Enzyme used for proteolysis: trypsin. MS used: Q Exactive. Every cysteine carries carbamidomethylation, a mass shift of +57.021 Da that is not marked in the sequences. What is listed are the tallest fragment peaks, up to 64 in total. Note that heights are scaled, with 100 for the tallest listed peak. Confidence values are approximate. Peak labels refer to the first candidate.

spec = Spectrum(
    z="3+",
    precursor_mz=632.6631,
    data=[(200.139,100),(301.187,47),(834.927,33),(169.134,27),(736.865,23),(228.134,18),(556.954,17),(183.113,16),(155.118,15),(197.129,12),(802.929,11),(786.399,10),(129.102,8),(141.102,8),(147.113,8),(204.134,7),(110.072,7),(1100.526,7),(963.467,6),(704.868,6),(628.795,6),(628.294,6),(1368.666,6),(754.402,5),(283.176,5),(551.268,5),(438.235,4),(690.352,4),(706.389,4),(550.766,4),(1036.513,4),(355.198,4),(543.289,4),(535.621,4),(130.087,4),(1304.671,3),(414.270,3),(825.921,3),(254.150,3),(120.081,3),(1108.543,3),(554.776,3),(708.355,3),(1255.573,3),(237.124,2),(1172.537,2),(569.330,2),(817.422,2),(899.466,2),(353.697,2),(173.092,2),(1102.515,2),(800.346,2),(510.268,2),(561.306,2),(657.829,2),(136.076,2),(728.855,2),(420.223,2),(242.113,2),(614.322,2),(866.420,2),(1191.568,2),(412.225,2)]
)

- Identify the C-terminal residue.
  It is lysine (K).

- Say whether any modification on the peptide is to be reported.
  Yes, the peptide bears oxidation on M13.

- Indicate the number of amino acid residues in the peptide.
  The peptide has 17 residues.

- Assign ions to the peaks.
  147.113 -> y(1)+, 204.134 -> y(2)+, 301.187 -> y(3)+, 414.270 -> y(4)+, 561.306 -> y(5)+, 690.352 -> y(6)+, 963.467 -> y(8)+, 1100.526 -> y(9)+, 550.766 -> y(9)++, 657.829 -> y(11)++, 708.355 -> y(12)++, 736.865 -> y(13)++, 786.399 -> y(14)++, 834.927 -> y(15)++, 556.954 -> y(15)+++, 228.134 -> b(2)+, 129.102 -> y(1)-H2O+, 130.087 -> y(1)-NH3+, 283.176 -> y(3)-H2O+, 899.466 -> y(8)-CH4SO+, 704.868 -> y(13)-CH4SO++, 754.402 -> y(14)-CH4SO++, 802.929 -> y(15)-CH4SO++, 825.921 -> y(15)-H2O++, 200.139 -> a(2)+, 169.134 -> int(PV-CO), 197.129 -> int(PV), 254.150 -> int(PVG), 355.198 -> int(PVGT), 569.330 -> int(PVGTTI), 110.072 -> immonium H, 551.268 -> y(9)++ 13C

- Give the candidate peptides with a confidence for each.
  NIPVGTTIHCIEM(ox)LPGK
ID confidence: confident